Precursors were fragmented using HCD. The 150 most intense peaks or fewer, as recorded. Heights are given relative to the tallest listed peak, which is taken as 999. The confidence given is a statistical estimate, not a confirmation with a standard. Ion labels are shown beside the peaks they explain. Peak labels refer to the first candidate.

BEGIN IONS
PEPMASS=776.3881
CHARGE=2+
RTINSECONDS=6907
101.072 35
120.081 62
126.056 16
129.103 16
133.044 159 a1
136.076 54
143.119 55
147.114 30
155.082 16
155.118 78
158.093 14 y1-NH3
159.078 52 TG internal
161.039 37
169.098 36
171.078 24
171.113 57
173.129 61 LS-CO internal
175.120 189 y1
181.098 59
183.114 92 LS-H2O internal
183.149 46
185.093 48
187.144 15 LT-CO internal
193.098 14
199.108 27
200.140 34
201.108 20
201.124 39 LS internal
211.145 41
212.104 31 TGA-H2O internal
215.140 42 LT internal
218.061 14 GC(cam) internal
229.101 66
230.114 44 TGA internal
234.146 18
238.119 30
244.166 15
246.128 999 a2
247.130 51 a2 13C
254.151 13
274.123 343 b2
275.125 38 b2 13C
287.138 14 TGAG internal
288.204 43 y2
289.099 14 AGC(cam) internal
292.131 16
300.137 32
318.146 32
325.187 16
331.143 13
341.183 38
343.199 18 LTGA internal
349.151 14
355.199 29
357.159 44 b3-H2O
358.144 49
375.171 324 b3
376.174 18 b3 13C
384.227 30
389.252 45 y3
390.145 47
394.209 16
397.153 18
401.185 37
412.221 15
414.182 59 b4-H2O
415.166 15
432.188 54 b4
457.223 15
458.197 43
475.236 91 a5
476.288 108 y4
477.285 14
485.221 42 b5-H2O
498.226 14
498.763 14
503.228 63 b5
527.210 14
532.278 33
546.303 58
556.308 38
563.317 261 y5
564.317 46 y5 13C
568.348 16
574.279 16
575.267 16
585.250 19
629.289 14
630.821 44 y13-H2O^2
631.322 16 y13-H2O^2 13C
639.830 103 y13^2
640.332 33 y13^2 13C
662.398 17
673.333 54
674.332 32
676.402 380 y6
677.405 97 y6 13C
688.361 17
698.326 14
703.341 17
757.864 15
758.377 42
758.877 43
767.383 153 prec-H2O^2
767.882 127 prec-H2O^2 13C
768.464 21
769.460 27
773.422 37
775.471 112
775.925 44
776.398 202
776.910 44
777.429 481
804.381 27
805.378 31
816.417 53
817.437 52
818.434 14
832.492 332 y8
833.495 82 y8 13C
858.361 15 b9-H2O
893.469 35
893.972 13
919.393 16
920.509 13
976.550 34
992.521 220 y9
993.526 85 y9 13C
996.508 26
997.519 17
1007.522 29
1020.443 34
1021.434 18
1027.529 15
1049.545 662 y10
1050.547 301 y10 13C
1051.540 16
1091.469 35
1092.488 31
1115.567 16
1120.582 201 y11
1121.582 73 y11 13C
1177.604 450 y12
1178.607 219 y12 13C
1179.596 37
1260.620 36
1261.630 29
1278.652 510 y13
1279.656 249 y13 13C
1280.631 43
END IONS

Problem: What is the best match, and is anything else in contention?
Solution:
1. C(cam)LTGAGC(cam)GVLSSTLR | 99%

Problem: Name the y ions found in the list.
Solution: y1, y2, y3, y4, y5, y6, y8, y9, y10, y11, y12 and y13.

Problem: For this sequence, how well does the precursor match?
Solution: The expected m/z is 776.3845, making the error +4.6 ppm.